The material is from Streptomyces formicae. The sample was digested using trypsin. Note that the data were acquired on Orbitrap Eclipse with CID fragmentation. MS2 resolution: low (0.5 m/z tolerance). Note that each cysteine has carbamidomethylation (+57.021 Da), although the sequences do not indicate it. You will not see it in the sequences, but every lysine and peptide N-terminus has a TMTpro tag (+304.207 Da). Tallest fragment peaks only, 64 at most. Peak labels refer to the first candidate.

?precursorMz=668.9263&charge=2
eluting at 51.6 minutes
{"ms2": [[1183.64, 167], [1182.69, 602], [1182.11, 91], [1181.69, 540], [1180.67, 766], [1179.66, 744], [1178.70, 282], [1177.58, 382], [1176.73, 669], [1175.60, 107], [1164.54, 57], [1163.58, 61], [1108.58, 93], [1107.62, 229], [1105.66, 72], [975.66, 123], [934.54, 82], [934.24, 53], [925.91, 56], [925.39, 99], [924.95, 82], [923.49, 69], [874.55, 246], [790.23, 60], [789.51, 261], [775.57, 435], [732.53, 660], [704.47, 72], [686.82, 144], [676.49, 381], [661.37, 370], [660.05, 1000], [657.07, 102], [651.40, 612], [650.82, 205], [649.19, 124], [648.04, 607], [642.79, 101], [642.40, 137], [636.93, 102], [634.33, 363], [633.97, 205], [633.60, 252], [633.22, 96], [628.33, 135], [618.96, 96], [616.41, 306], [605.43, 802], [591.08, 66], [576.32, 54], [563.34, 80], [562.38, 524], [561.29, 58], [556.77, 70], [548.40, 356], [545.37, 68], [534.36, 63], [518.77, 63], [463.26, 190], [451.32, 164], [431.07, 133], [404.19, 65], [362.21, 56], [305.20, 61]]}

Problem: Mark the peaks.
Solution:
362.21: b1
451.32: y1
463.26: b2
534.36: a3
545.37: b3-NH3
548.40: y2
562.38: b3
563.34: b3 isotope
605.43: y3
660.05: precursor-H2O 2+
661.37: b4
676.49: y4
704.47: a5
732.53: b5
775.57: y5
789.51: b6
874.55: y6
975.66: y7

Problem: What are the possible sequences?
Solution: GTVVAGPK (confidence 99%)

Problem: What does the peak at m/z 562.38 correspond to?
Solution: Assignment for m/z 562.38: b3, i.e. the first 3 residues (GTV), charge 1+.